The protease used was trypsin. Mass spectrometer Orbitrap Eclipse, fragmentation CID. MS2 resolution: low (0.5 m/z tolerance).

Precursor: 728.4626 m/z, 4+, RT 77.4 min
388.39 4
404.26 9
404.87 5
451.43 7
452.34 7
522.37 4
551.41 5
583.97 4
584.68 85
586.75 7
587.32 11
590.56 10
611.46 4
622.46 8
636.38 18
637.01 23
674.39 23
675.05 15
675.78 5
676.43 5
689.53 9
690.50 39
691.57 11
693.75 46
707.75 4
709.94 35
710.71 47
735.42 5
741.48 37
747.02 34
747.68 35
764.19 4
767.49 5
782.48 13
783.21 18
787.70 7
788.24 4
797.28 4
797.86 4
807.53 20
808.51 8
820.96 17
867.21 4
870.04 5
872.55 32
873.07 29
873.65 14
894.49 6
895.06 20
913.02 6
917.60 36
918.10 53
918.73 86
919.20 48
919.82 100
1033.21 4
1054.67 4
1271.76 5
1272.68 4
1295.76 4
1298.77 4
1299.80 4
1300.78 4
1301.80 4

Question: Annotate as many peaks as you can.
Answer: 451.43 is y1; 522.37 is y2; 690.50 is y4; 590.56 is y6++; 674.39 is y8++; 709.94 is y9++; 767.49 is y10++; 872.55 is y12++; 452.34 is b1; 551.41 is b2; 622.46 is b3; 735.42 is b4; 584.68 is b5++; 689.53 is b7++; 747.02 is b8++; 782.48 is b9++; 895.06 is b12++; 741.48 is b13+++; 820.96 is b16+++ or y16+++; 691.57 is y4 M+1

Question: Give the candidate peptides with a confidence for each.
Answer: [TMTpro]-FVALK[TMTpro]PLDAPAGK[TMTpro]PAAK[TMTpro]
Confidence in the match: almost certain, 99%
Alternatives: nothing close

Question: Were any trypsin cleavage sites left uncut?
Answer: None present.

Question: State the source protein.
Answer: serine-type D-Ala-D-Ala carboxypeptidase (KY5_3489c, A0A291QAI1), residues 502 to 518.

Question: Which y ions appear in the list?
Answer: y1, y2, y4, y6, y8, y9, y10 and y12.

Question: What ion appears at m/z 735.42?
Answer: The peak at m/z 735.42 is b4: the first 4 residues (FVAL), charge 1+.